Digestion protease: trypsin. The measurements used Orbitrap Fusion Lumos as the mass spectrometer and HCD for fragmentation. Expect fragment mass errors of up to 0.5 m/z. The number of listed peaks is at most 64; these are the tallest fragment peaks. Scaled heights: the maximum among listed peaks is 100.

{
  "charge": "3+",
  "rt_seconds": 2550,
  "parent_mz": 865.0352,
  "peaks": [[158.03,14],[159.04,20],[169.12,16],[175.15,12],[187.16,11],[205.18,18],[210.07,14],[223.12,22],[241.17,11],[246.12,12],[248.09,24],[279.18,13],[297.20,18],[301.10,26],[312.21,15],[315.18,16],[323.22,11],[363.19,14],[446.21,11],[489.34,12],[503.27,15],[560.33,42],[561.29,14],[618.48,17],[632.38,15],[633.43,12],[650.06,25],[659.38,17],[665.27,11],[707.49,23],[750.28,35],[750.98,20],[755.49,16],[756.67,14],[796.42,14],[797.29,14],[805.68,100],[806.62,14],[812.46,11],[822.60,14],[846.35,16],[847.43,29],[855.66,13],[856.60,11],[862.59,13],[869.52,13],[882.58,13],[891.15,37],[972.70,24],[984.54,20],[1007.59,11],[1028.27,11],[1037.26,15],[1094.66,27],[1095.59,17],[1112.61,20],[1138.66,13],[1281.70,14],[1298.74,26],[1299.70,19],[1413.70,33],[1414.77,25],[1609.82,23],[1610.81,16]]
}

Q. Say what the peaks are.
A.
y2 +TK	248.09
y4 +LQ	489.34
y5 +E	618.48
y6 +H	755.49
y7 +N	869.52
y8 +D	984.54
y9 +Q	1112.61
y10 +W	1298.74
y11 +D	1413.70
y11^2	707.49
y14^2 +NPV	862.59
y15^2 +G	891.15
y16^2 +Y	972.70
y17^2 +E	1037.26
y21^3	846.35
y10-NH3	1281.70
b3-H2O	301.10
b5-H2O	503.27
y10^2 or b6	650.06
y13^2 or b14^2	805.68
y18^2 or y9-H2O	1094.66
y13 or b14	1609.82
y10 isotope	1299.70
y11 isotope	1414.77

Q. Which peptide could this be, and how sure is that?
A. GTC[Carbamidomethyl]SDEYGNPVDWQDNHELQTK
Reliability: almost certain, 99%
Other contenders: none in contention

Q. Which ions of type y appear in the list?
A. y2, y4, y5, y6, y7, y8, y9, y10, y11, y14, y15, y16, y17 and y21.

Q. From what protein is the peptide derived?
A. Phosphatidylinositol-4-phosphate 5-kinase related (TB927.1.740, Q4GZE4), residues 246 to 267.

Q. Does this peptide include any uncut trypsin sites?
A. No, none.